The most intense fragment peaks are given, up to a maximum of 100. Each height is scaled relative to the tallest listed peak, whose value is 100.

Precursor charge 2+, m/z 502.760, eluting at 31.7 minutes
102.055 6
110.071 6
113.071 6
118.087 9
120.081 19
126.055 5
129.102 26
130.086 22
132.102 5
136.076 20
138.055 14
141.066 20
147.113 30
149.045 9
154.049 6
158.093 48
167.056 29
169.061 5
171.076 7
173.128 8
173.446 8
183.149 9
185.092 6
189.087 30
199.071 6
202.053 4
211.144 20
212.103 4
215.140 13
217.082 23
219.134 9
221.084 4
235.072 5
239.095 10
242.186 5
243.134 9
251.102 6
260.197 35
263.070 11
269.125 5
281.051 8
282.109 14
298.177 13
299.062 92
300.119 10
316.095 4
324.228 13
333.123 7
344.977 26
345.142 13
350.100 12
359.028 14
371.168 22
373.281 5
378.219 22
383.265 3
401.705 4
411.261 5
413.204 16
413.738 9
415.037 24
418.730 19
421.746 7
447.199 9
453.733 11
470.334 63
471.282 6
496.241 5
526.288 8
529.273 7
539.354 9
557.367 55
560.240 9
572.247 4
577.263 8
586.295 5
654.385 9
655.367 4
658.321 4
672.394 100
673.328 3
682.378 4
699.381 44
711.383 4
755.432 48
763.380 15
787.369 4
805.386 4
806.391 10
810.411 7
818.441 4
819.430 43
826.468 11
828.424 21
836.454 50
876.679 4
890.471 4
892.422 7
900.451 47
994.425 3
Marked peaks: 147.113 = y1 +K; 260.197 = y2 +L; 373.281 = y3 +L; 470.334 = y4 +P; 557.367 = y5 +S; 672.394 = y6 +D; 819.430 = y7 +M[Oxidation]; 890.471 = y8 +A; 333.123 = b3 +NAM[Oxidation]; 129.102 = y1-18; 130.086 = y1-17; 242.186 = y2-18; 539.354 = y5-18; 654.385 = y6-18; 655.367 = y6-17; 755.432 = y7-64; 401.705 = y7-17(2+); 826.468 = y8-64; 169.061 = b2-17; 269.125 = b3-64; 316.095 = b3-17; 158.093 = a2; 282.109 = internal DSP-18; 298.177 = internal SPL; 300.119 = internal DSP; 324.228 = internal PLL; 350.100 = internal M[Oxidation]DS; 411.261 = internal SPLL; 413.204 = internal DSPL
Interpretation: NAM[Oxidation]DSPLLK (confidence 0.99)
Mods: oxidation on M3
Monoisotopic mass: 1003.5008 Da
Intensity explained: 41%
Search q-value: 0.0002

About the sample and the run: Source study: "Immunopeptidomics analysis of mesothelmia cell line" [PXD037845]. The sample under study is from Homo sapiens. Which protease was used? None; the peptides were measured undigested. Instrument of acquisition: Orbitrap Fusion.